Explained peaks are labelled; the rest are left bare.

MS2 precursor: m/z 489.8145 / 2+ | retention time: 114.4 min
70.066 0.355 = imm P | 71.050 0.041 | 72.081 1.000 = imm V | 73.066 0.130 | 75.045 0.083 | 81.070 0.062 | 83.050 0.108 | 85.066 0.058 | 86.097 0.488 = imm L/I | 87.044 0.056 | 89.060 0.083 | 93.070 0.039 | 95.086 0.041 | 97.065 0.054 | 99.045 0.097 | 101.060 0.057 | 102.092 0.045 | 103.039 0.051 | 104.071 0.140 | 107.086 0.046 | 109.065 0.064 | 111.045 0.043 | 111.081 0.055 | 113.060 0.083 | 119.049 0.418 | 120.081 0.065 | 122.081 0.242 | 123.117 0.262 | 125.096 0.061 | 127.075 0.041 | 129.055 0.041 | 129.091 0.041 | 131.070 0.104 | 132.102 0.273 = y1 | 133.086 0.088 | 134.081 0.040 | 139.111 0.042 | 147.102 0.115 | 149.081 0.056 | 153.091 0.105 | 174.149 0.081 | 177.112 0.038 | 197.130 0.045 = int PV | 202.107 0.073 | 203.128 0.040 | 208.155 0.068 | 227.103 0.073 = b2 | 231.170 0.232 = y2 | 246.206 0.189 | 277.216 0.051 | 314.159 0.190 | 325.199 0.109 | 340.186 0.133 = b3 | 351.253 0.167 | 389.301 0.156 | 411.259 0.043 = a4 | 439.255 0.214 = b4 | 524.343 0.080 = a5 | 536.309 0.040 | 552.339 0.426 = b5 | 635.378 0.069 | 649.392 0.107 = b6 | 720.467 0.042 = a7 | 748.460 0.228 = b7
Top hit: PELVLPVVL
P(correct): 99%
PTMs: none
Molecular formula: C48H83N9O12
Precursor mass error: -1.7 ppm
Backbone bonds with an ion: 7 of 8
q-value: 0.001
Protein: Nucleolar complex protein 2 homolog (NOC2L, Q9Y3T9)
Location: 544-552
Species: Homo sapiens
Observed mass: 977.614 Da
Residues whose order the peaks leave open: P1-E2

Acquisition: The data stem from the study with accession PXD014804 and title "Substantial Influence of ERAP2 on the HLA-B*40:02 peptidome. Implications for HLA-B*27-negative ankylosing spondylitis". Taxon: Homo sapiens. Sample conditions: strain: HMy2.C1R transfected with HLA-B*40:02; material: B lymphoblastoid cells; extract: HLA class I-bound peptides (W6/32 immunoaffinity, acid elution). The spectra come from peptides that were not subjected to protease digestion. MS2 spectra: HCD, acquired on Q Exactive.